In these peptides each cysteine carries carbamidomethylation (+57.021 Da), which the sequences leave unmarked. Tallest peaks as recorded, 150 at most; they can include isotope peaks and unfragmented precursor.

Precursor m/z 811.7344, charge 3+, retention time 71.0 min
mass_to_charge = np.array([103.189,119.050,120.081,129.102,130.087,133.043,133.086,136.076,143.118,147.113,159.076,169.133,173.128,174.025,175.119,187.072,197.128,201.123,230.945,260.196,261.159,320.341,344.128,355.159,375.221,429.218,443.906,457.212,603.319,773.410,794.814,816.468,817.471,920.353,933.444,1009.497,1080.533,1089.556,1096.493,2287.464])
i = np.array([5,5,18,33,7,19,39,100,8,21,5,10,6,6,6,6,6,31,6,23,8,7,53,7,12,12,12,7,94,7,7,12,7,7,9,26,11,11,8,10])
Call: KYGMTTIVDAVSAYCGIPMDLK, probability 90%
Modifications: only the fixed ones
Monoisotopic mass: 2432.1790 Da
Precursor mass error: +1.0 ppm
Explained intensity: 64%
Backbone bonds with an ion: 9 of 21
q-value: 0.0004
From protein: 2-aminoethylphosphonate--pyruvate transaminase (FUT82_08635, A0A0B7GPP9)
Protein positions: 407-428
Stretches of unproven order: K1-D9, V11-A13, G16-I17, P18-M19
Assigned peaks:
129.102  y1-H2O+
130.087  y1-NH3+
133.043  imm. C(cam)
136.076  imm. Y
147.113  y1+
159.076  int SA
187.072  int DA
260.196  y2+
344.128  int PMD
375.221  y3+
457.212  int IPMD
603.319  y5+
773.410  y7+
933.444  y8+
1009.497  b9+
1080.533  b10+
1096.493  y9+

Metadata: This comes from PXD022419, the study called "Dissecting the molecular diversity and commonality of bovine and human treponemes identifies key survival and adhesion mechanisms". The sample: material: cell pellet. The peptides come from proteins digested with trypsin. Which instrument? Q Exactive.